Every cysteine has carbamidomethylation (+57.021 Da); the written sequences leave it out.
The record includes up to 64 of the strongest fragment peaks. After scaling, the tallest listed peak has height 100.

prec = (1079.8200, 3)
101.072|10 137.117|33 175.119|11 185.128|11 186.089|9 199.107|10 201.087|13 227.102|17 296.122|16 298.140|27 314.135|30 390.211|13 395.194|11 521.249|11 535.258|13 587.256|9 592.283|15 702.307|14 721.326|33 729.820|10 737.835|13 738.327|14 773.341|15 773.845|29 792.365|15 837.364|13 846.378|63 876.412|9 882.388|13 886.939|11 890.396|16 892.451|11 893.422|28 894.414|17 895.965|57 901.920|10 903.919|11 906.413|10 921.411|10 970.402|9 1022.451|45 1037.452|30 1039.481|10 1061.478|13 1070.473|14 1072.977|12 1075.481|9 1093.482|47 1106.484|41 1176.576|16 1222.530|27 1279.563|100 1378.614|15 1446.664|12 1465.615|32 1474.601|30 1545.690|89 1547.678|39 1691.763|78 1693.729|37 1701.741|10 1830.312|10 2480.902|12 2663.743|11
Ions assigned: imm(Q) (101.072); y1+ (175.119); b2+ (186.089); internal PT (199.107); internal AE (201.087); internal PE (227.102); internal PES-H2O (296.122); internal PAE (298.140); internal PES (314.135); y4+ (390.211); y5+ (521.249); internal PTHQA (535.258); y6+ (592.283); b13++ (702.307); y7+ (721.326); b14++ (737.835); b15++ (773.341); b15++ isotope (773.845); y8+ (792.365); y17-H2O++ (837.364); y17++ (846.378); y9+ (893.422); b18-NH3++ (921.411); y10+ (1022.451); y11-H2O+ (1075.481); y11+ (1093.482); b10+ (1106.484); y12+ (1222.530); y13+ (1279.563); y14+ (1378.614); b15+ (1545.690); y17+ (1691.763)
Matches:
- GQEEQPTHQAPAEAAPESVGEAETAEAMGSAR at M+1, probability 90%
PTMs: none
Measured neutral mass: 3236.438 Da (M+1 peak)

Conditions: Sample origin: Homo sapiens. Conditions of this sample: material: formalin-fixed paraffin-embedded tumor tissue; clinical group: diffuse large B-cell lymphoma; mixed: patient tumor and super-SILAC cell line standard; extract: tryptic peptides, strong anion exchange fractionation. The digest was prepared with trypsin. Fragmentation was carried out by HCD.